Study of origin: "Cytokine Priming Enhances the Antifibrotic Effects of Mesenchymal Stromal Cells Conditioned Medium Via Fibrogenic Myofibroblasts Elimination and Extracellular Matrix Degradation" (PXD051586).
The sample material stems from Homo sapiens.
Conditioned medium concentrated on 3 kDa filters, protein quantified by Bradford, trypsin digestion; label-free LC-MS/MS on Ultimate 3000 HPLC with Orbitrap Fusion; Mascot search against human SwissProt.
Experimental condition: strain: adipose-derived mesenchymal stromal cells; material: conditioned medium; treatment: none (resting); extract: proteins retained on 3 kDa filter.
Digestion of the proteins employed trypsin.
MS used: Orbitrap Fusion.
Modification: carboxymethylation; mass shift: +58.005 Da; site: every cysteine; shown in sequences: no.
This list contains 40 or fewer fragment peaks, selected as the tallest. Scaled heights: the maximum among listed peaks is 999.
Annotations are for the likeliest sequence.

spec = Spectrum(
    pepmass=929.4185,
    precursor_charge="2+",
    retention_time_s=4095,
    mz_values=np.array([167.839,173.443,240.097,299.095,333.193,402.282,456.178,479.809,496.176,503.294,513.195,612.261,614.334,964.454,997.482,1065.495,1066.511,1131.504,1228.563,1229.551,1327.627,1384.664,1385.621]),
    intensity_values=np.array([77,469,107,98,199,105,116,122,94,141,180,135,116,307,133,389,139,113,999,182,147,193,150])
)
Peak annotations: {"y2": 333.193, "b4-H2O": 456.178, "y4": 503.294, "b5-H2O": 513.195, "b6-H2O": 612.261, "y5-NH3": 614.334, "y8": 964.454, "y9": 1065.495, "y10": 1228.563, "y11": 1327.627, "y12": 1384.664}
Candidate sequences:
#1 ESEQGVYTCTAQGIWK - 90%
Formula: C80H120N20O29S; Precursor error: -1.4 ppm; Explained intensity: 62%; Protein: Complement C1r subcomponent (C1R, P00736); Location: 421-436; Precursor neutral mass: 1856.822 Da; Order taken from the database: E1-Q4, C9-Q12, G13-I14, W15-K16